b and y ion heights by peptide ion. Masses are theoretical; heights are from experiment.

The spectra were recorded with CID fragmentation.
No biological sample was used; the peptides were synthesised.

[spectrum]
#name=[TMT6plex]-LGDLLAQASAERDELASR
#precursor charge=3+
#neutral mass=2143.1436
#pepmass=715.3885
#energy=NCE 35
262.151=2 y2+;
333.188=3 y3+;
343.254=7 b1+;
400.276=3 b2+;
423.725=26 y7++;
446.272=25 y4+;
488.246=2 y8++;
515.303=61 b3+;
523.765=3 y9++;
567.281=3 y10++;
575.315=44 y5+;
602.799=3 y11++;
628.387=26 b4+;
666.829=3 y12++;
690.342=12 y6+;
702.347=9 y13++;
727.912=7 b12++;
741.471=31 b5+;
758.889=6 y14++;
785.425=80 b13++;
812.508=18 b6+;
815.431=100 y15++;
846.443=2 y7+;
849.947=48 b14++;
872.945=5 y16++;
901.456=39 y17++;
906.489=16 b15++;
940.567=9 b7+;
942.007=28 b16++;
975.485=2 y8+;
985.523=39 b17++;
1011.604=6 b8+;
1098.636=5 b9+;
1169.673=2 b10+;
1298.715=10 b11+

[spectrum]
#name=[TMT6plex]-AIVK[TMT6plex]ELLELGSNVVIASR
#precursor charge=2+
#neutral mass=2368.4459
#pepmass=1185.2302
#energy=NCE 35
414.291=11 b2+;
446.272=11 y4+;
451.756=4 y9++;
513.360=13 b3+;
545.341=11 y5+;
572.820=11 y11++;
629.362=3 y12++;
644.409=13 y6+;
734.481=21 b9++;
758.452=23 y7+;
762.992=10 b10++;
806.508=11 b11++;
845.484=23 y8+;
863.529=59 b12++;
870.618=49 b4+;
902.505=90 y9+;
913.064=62 b13++;
929.054=28 y15++;
962.598=31 b14++;
978.588=42 y16++;
999.660=76 b5+;
1015.589=96 y10+;
1019.140=20 b15++;
1035.130=68 y17++;
1054.658=76 b16++;
1098.174=34 b17++;
1112.744=56 b6+;
1144.632=65 y11+;
1225.828=54 b7+;
1257.716=58 y12+;
1354.871=100 b8+;
1370.800=54 y13+;
1467.955=39 b9+;
1499.843=46 y14+;
1524.977=21 b10+;
1612.009=6 b11+;
1726.052=7 b12+;
1825.120=10 b13+;
1857.101=30 y15+;
1924.188=11 b14+;
1956.169=17 y16+

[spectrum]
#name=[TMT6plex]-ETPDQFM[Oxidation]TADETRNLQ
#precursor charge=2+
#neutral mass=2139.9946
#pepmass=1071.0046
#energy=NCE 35
359.213=15 b1+;
460.260=22 b2+;
530.305=4 y4+;
631.352=29 y5+;
671.309=8 y11++;
672.340=100 b4+;
760.395=68 y6+;
800.399=10 b5+;
841.378=4 y14++;
875.422=15 y7+;
884.406=8 b13++;
891.902=7 y15++;
941.428=15 b14++;
946.459=10 y8+;
947.467=19 b6+;
997.970=62 b15++;
1047.506=14 y9+;
1094.503=4 b7+;
1194.542=7 y10+;
1195.550=3 b8+;
1266.587=6 b9+;
1341.610=6 y11+;
1381.614=36 b10+;
1469.669=35 y12+;
1510.657=11 b11+;
1584.696=1 y13+;
1611.705=1 b12+;
1681.749=15 y14+;
1782.796=7 y15+

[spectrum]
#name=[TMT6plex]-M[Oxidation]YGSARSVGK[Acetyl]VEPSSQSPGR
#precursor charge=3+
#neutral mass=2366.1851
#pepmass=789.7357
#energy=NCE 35
316.162=1 y6++;
329.193=6 y3+;
359.678=11 y7++;
377.206=3 b1+;
408.204=3 y8++;
416.225=10 y4+;
456.234=6 b6++;
499.750=6 b7++;
540.269=3 b2+;
544.284=20 y5+;
549.284=3 b8++;
577.795=2 b9++;
597.290=3 b3+;
607.312=4 y11++;
631.316=11 y6+;
635.823=4 y12++;
662.848=14 b10++;
684.322=2 b4+;
685.357=4 y13++;
712.382=11 b11++;
718.348=12 y7+;
755.360=12 b5+;
776.903=43 b12++;
806.924=2 y15++;
815.401=100 y8+;
825.430=2 b13++;
842.442=9 y16++;
868.946=6 b14++;
885.958=9 y17++;
911.461=3 b6+;
912.462=6 b15++;
914.469=18 y18++;
944.443=26 y9+;
976.491=13 b16++;
996.001=25 y19++;
998.493=1 b7+;
1020.007=16 b17++;
1043.512=13 y10+;
1068.533=2 b18++;
1097.044=10 b19++;
1097.561=4 b8+;
1154.583=4 b9+;
1213.617=3 y11+;
1270.639=6 y12+;
1369.707=4 y13+;
1423.756=5 b11+;
1456.739=3 y14+

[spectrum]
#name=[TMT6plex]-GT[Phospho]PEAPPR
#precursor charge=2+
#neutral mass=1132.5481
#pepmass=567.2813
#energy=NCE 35
175.119=2 y1+;
272.172=1 y2+;
369.224=24 y3+;
440.262=24 y4+;
468.206=43 b2+;
666.357=100 y6+;
694.301=14 b4+;
765.338=19 b5+

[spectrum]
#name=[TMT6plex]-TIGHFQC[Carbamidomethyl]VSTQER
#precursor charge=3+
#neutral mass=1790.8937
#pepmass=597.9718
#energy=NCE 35
175.119=5 y1+;
267.138=2 y4++;
304.162=5 y2+;
310.654=3 y5++;
319.695=58 b4++;
331.218=9 b1+;
360.188=3 y6++;
393.229=32 b5++;
432.220=8 y3+;
440.203=11 y7++;
444.302=12 b2+;
457.258=76 b6++;
501.323=47 b3+;
504.232=11 y8++;
533.268=21 y4+;
537.274=70 b7++;
577.767=100 y9++;
586.808=38 b8++;
620.300=82 y5+;
630.324=12 b9++;
638.382=86 b4+;
646.296=6 y10++;
674.807=5 y11++;
719.368=58 y6+;
731.349=6 y12++;
744.877=23 b11++;
785.451=24 b5+;
809.398=17 b12++;
879.399=77 y7+;
913.509=6 b6+;
1007.457=33 y8+;
1154.526=9 y9+

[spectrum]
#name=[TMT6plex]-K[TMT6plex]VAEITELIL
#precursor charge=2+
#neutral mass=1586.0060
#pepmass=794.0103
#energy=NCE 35
550.858=3 b6++;
615.379=19 b7++;
671.921=100 b8++;
728.463=66 b9++;
757.534=1 b3+;
999.660=1 b5+;
1229.751=1 b7+;
1342.835=1 b8+

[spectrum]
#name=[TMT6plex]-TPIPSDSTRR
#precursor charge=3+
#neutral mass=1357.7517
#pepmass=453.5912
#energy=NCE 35
175.119=11 y1+;
216.638=1 y3++;
260.154=100 y4++;
317.667=4 y5++;
331.218=25 b1+;
361.183=2 y6++;
409.709=54 y7++;
428.271=14 b2+;
432.268=45 y3+;
466.251=2 y8++;
514.777=20 y9++;
519.300=7 y4+;
541.355=47 b3+;
592.827=33 b9++;
634.327=2 y5+;
721.359=2 y6+;
725.440=2 b5+;
818.411=5 y7+;
840.466=31 b6+

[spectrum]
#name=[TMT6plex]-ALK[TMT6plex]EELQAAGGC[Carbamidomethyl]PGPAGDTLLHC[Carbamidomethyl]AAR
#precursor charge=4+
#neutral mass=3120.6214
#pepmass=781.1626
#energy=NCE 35
307.645=4 y5++;
317.193=2 y3+;
364.187=2 y6++;
386.278=2 b3++;
420.729=2 y7++;
450.800=4 b4++;
471.253=12 y8++;
477.224=16 y4+;
515.321=16 b5++;
532.585=1 y15+++;
551.593=1 y16+++;
557.277=5 y10++;
571.863=9 b6++;
592.796=2 y11++;
614.283=26 y5+;
635.892=25 b7++;
641.322=14 y12++;
660.644=1 y20+++;
669.833=3 y13++;
671.411=29 b8++;
698.339=1 y21+++;
706.929=33 b9++;
718.359=64 y14++;
727.367=19 y6+;
735.440=15 b10++;
741.353=2 y22+++;
763.951=20 b11++;
798.375=18 y15++;
826.885=2 y16++;
840.451=8 y7+;
843.966=100 b12++;
855.396=8 y17++;
882.476=10 b22+++;
890.914=6 y18++;
903.453=1 y24+++;
921.003=51 b14++;
926.433=6 y19++;
935.819=5 b23+++;
941.499=10 y8+;
959.498=4 b24+++;
983.177=6 b25+++;
990.462=5 y20++;
1005.048=9 b16++;
1029.635=1 b5+;
1033.559=3 b17++;
1047.004=2 y21++;
1056.526=6 y9+;
1091.072=11 b18++;
1113.547=12 y10+;
1141.596=4 b19++;
1142.719=3 b6+;
1176.047=1 y23++;
1184.584=3 y11+;
1198.138=5 b20++;
1254.680=7 b21++;
1270.777=1 b7+;
1281.637=6 y12+;
1338.658=3 y13+;
1341.814=2 b8+;
1435.711=5 y14+

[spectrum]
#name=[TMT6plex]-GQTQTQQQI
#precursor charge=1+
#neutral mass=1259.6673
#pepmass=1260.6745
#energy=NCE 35
388.219=1 y3+;
415.250=3 b2+;
516.298=7 b3+;
617.325=2 y5+;
644.357=31 b4+;
745.384=29 y6+;
846.432=2 y7+;
873.463=61 b6+;
1001.521=81 b7+;
1129.580=100 b8+